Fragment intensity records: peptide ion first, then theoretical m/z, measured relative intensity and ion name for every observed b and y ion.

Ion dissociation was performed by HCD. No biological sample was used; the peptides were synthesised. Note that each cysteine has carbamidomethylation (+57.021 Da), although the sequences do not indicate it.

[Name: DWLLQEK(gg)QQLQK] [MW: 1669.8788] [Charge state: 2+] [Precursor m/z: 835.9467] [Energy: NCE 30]
m/e  Relative  label
302.11  10000  b2+
415.20  5801  b3+
1143.61  3501  y8+
1015.55  3201  y7+
1256.70  2600  y9+
886.51  2000  y6+
516.31  1100  y4+
644.37  1100  y5+
275.17  1000  y2+
388.26  1000  y3+
628.85  1000  y9++
528.28  900  b4+
685.39  900  y10++
147.11  800  y1+
1369.78  500  y10+
572.31  400  y8++
785.38  400  b6+
656.34  200  b5+
778.43  200  y11++
1027.52  100  b7+
1155.58  100  b8+
1283.64  100  b9+
1396.72  100  b10+

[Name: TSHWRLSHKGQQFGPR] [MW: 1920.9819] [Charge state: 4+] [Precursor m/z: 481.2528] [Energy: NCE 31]
m/e  Relative  label
578.64  10000  y14+++
532.96  7881  y13+++
476.26  4646  y4+
607.65  4646  y15+++
329.19  4141  y3+
789.40  1919  y7+
459.25  1818  y8++
604.32  1718  y5+
189.09  1313  b2+
326.15  1010  b3+
470.93  909  y12+++
272.17  808  y2+
527.78  707  y9++
175.12  606  y1+
567.30  606  b9++
334.67  505  b5++
440.23  505  b11+++
627.84  505  y11++
798.93  505  y13++
503.25  404  b8++
571.30  404  y10++
732.38  404  y6+
238.63  303  y4++
595.81  303  b10++
659.84  303  b11++
378.54  202  b9+++
391.21  202  b6++
482.92  202  b12+++
531.94  202  b13+++
705.89  202  y12++
723.87  202  b12++
917.50  202  y8+
397.54  101  b10+++
868.44  101  b7+

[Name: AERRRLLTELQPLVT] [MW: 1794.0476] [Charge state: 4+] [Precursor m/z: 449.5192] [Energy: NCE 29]
m/e  Relative  label
456.27  10000  b11+++
683.90  5200  b11++
619.87  1700  b10++
120.07  1600  y1+
413.58  1200  b10+++
788.97  700  b13++
375.89  600  b9+++
488.62  600  b12+++
563.33  600  b9++
219.13  500  y2+
526.31  100  b13+++
670.41  100  y6+

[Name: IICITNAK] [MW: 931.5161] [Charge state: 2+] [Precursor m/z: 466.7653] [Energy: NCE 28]
m/e  Relative  label
706.36  10000  y6+
546.32  1700  y5+
227.18  1600  b2+
819.44  1500  y7+
433.24  1400  y4+
353.68  1000  y6++
410.22  900  y7++
387.21  500  b3+
332.19  400  y3+
218.15  100  y2+

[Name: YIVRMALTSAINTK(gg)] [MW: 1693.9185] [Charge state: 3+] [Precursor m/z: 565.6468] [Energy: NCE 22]
m/e  Relative  label
589.33  10000  y4+
709.89  9302  y12++
847.49  6099  b7+
476.25  5801  y3+
747.40  5498  y6+
848.45  5200  y7+
734.40  4600  b6+
362.20  4099  y2+
474.77  3999  b8++
660.37  3799  y5+
261.16  3601  y1+
424.73  3401  y7++
277.15  2800  b2+
1106.60  2600  b10+
424.25  2500  b7++
367.70  2400  b6++
374.20  2300  y6++
553.80  1801  b10++
948.53  1801  b8+
717.89  1600  b13++
518.29  1500  b9++
610.35  1300  b11++
766.43  1200  y13++
1035.57  900  b9+
295.17  700  y4++
961.53  700  y8+
481.27  600  y8++
667.37  600  b12++
330.69  500  y5++
1219.69  400  b11+
663.36  300  b5+
131.08  200  y1++
266.67  200  b4++

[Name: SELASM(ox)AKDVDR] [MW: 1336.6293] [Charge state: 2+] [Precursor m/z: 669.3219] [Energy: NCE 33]
m/e  Relative  label
217.08  10000  b2+
330.17  6201  b3+
561.28  5298  y10++
175.12  4199  y1+
937.44  4199  y8+
703.37  3899  y6+
504.74  3501  y9++
1008.48  3401  y9+
389.21  3301  y3+
469.22  3000  y8++
504.24  2600  y4+
632.34  2600  y5+
401.20  1500  b4+
850.41  1400  y7+
1121.56  1100  y10+
425.71  800  y7++
290.15  700  y2+
625.81  600  y11++
949.43  600  b9+
1163.52  600  b11+
488.24  500  b5+
635.27  300  b6+
706.31  200  b7+
1048.50  100  b10+

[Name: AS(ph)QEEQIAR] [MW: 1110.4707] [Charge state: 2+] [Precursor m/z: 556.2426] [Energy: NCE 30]
m/e  Relative  label
745.38  10000  y6+
616.34  8999  y5+
246.16  4800  y2+
487.30  4399  y4+
359.24  2900  y3+
175.12  2400  y1+
873.44  900  y7+
437.22  400  y7++
239.04  200  b2+
373.20  200  y6++

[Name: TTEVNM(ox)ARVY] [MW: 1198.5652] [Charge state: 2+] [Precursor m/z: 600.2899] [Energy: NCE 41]
m/e  Relative  label
203.10  10000  b2+
508.29  8047  y4+
769.37  6587  y6+
437.25  3416  y3+
868.43  3416  y7+
182.08  3171  y1+
655.32  2439  y5+
332.15  1708  b3+
997.48  1708  y8+
281.15  1464  y2+

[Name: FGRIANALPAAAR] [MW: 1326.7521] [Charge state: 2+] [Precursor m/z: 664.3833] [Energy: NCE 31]
m/e  Relative  label
175.12  10000  y1+
843.48  4600  b8+
485.28  3301  y5+
854.48  3301  y9+
967.57  3000  y10+
361.20  2500  b3+
783.45  2300  y8+
669.40  1899  y7+
598.37  1700  y6+
1153.65  1700  b12+
730.40  1500  b7+
541.81  800  b11++
1082.61  800  b11+
659.36  700  b6+
562.34  600  y11++
1011.57  600  b10+
205.10  500  b2+
545.32  500  b5+

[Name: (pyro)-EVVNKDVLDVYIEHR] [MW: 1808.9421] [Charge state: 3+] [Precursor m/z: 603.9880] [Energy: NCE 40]
m/e  Relative  label
312.18  10000  y2+
554.30  7500  y4+
717.37  7300  y5+
441.22  6201  y3+
175.12  5801  y1+
667.34  5000  b6+
766.41  2800  b7+
931.46  2200  y7+
816.44  2000  y6+
994.52  1500  b9+
310.18  1100  b3+
359.19  900  y5++
552.31  700  b5+
277.66  500  y4++
1044.55  500  y8+
211.11  400  b2+
156.59  300  y2++
879.49  300  b8+
408.72  200  y6++
1093.59  200  b10+
1143.62  200  y9+
1258.64  200  y10+

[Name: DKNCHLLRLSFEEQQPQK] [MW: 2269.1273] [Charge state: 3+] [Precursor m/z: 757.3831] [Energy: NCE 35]
m/e  Relative  label
372.22  10000  y3+
757.38  7998  y6+
147.11  3000  y1+
244.13  2200  b2+
821.90  2200  b13++
886.43  2100  y7+
885.93  1801  b14++
275.17  1700  y2+
358.17  1300  b3+
949.96  1100  b15++
876.97  1000  y14++
1014.01  1000  y16++
808.44  900  y13++
519.27  700  b8++
619.33  700  b10++
655.26  700  b5+
692.86  700  b11++
768.35  700  b6+
956.99  600  y15++
751.90  500  y12++
881.43  500  b7+
500.28  400  y4+
575.81  400  b9++
628.34  400  y5+
695.36  400  y11++
518.20  300  b4+
1033.49  300  y8+
1120.53  300  y9+
1037.53  200  b8+

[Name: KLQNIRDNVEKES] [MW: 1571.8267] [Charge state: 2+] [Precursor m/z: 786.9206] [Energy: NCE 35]
m/e  Relative  label
363.19  10000  y3+
734.40  9166  b12++
1210.65  9166  b10+
669.88  8749  b11++
605.83  7503  b10++
1081.61  3751  b9+
868.50  3334  b7+
242.19  2917  b2+
491.78  2917  b8++
541.31  2917  b9++
982.54  2917  b8+
370.24  2083  b3+
1203.60  2083  y10+
1331.66  2083  y11+
666.33  1667  y11++
492.23  1250  y4+
705.34  1250  y6+
722.87  1250  y12++
753.47  1250  b6+
976.47  1250  y8+
1444.74  1250  y12+
106.05  834  y1+
597.37  834  b5+
1089.55  834  y9+
1338.75  834  b11+
434.75  417  b7++

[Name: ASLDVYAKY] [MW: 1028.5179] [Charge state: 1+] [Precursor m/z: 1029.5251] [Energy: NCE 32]
m/e  Relative  label
387.19  10000  b4+
310.18  4500  y2+
486.26  4099  b5+
544.28  3201  y4+
381.21  2700  y3+
159.08  1600  b2+
649.32  1600  b6+
643.34  900  y5+
272.16  700  b3+
720.36  600  b7+
758.37  300  y6+
848.45  200  b8+
871.46  200  y7+

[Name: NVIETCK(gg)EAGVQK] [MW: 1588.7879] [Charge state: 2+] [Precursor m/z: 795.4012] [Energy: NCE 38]
m/e  Relative  label
214.12  10000  b2+
502.30  3101  y5+
1134.56  2900  y9+
431.26  2600  y4+
631.34  2500  y6+
1263.60  2500  y10+
327.20  2400  b3+
873.48  1899  y7+
275.17  1500  y2+
1033.51  1500  y8+
147.11  1000  y1+
1376.68  900  y11+